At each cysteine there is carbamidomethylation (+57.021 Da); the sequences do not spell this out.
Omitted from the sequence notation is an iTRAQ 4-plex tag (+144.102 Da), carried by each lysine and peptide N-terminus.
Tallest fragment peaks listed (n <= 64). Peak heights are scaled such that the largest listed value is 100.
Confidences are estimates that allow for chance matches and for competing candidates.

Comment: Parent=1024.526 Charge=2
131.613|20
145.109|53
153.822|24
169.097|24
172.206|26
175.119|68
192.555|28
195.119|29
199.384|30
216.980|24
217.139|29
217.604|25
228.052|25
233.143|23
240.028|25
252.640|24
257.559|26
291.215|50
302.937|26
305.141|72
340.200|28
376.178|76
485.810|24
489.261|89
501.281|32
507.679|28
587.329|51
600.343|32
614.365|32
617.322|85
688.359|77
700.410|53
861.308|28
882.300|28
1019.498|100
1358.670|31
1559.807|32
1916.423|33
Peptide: CALQALIDSCASPASLAR (fairly high, 90%)
PTMs: only the fixed ones
Theoretical neutral mass: 2047.0312 Da
Matched intensity: 45%
Cleavages seen: 8 of 17
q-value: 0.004
Termini: one end was not made by the enzyme
Order taken from the database: L6-D8, S9-S12, P13-A17
Peak labels:
131.613|20 ?
145.109|53 whole tag
153.822|24 ?
169.097|24 internal-PA
172.206|26 ?
175.119|68 y1
192.555|28 ?
195.119|29 ?
199.384|30 ?
216.980|24 ?
217.139|29 ?
217.604|25 ?
228.052|25 ?
233.143|23 ?
240.028|25 ?
252.640|24 ?
257.559|26 ?
291.215|50 ?
302.937|26 ?
305.141|72 b1
340.200|28 ?
376.178|76 b2
485.810|24 ?
489.261|89 b3
501.281|32 ?
507.679|28 ?
587.329|51 ?
600.343|32 ?
614.365|32 y6
617.322|85 b4
688.359|77 b5
700.410|53 ?
861.308|28 ?
882.300|28 ?
1019.498|100 y10
1358.670|31 ?
1559.807|32 ?
1916.423|33 ?

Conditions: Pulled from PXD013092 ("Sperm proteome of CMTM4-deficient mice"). The sample under study is from Mus musculus. The proteins underwent trypsin digestion. What were the spectra measured on? Q Exactive.